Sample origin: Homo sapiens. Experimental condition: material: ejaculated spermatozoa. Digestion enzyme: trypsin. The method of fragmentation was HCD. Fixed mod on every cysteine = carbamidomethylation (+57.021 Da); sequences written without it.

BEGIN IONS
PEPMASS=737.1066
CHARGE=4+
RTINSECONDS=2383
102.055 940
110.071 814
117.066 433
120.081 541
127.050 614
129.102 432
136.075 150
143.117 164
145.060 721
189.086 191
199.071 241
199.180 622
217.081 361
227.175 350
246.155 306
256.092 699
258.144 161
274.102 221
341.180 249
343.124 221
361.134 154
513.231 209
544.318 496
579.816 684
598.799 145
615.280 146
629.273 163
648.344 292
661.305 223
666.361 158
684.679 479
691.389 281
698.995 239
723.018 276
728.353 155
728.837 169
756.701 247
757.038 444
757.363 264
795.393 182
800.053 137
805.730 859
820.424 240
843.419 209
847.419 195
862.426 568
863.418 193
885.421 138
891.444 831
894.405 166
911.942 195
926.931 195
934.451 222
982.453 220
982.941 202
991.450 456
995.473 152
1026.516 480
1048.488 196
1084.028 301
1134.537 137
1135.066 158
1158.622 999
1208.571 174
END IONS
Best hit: GSESGIFTN(+0.98)TKESSSHHPGIAEFPSRGK
Estimated probability: 0.99
Theoretical neutral mass: 2944.3951 Da
Share of listed intensity explained: 72%
Protein match: Fibrinogen alpha chain (FGA, P02671)
Taxon: Homo sapiens
Order not fixed by the main ion series: G1-S2, T10-K11, S13-H16, P18-A21, P24-K28
Fragment assignments:
  102.055 Imm-E
  110.071 Imm-H
  117.066 a2
  120.081 Imm-F
  127.050 b2-H2O
  129.102 y1-H2O
  145.060 b2
  189.086 int(SE-CO)
  199.071 int(SE-H2O)
  217.081 int(SE)
  256.092 b3-H2O
  258.144 int(KE)
  274.102 b3
  343.124 b4-H2O
  361.134 b4
  513.231 b6-H2O
  544.318 y5
  579.816 y11++
  648.344 y12++
  684.679 y19+++
  691.389 y6
  723.018 y20+++
  756.701 y21+++
  757.038 y21+++ iso1
  795.393 y15-NH3++
  805.730 y22+++
  820.424 y7
  843.419 y23+++
  847.419 y16++
  862.426 y24+++
  891.444 y25+++
  911.942 y17++
  934.451 y26+++
  1026.516 y19++
  1084.028 y20++
  1158.622 y11